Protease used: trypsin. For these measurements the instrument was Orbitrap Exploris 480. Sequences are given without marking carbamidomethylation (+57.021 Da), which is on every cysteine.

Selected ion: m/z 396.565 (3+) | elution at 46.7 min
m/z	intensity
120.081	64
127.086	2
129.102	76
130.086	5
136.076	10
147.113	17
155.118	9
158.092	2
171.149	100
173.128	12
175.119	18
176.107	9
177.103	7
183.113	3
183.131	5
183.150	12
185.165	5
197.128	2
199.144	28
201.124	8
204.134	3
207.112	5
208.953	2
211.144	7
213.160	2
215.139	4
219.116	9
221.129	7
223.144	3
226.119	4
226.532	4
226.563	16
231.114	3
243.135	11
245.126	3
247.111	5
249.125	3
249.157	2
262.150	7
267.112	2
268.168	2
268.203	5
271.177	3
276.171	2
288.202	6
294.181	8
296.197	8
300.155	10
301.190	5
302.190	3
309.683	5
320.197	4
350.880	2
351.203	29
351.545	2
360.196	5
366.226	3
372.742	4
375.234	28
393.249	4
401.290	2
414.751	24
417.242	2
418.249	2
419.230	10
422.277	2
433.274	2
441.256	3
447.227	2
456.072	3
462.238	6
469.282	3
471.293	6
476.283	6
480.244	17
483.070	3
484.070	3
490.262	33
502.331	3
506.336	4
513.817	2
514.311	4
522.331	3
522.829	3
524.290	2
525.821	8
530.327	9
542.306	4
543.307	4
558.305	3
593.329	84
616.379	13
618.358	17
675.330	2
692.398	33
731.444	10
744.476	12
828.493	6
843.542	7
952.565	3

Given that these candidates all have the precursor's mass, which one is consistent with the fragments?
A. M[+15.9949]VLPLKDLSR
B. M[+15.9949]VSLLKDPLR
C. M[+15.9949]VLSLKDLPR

M[+15.9949]VLPLKDLSR, choice A.

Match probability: 0.99
Marked peaks: 158.092 is y_1-NH3, 175.119 is y_1, 183.113 is b_2-CH4SO, 219.116 is a_2, 245.126 is y_2-NH3, 247.111 is b_2, 262.150 is y_2, 296.197 is b_3-CH4SO, 309.683 is y_5++, 360.196 is b_3, 366.226 is y_6++, 375.234 is y_3, 393.249 is b_4-CH4SO, 414.751 is y_7++, 471.293 is y_8++, 490.262 is y_4, 506.336 is b_5-CH4SO, 618.358 is y_5, 731.444 is y_6, 828.493 is y_7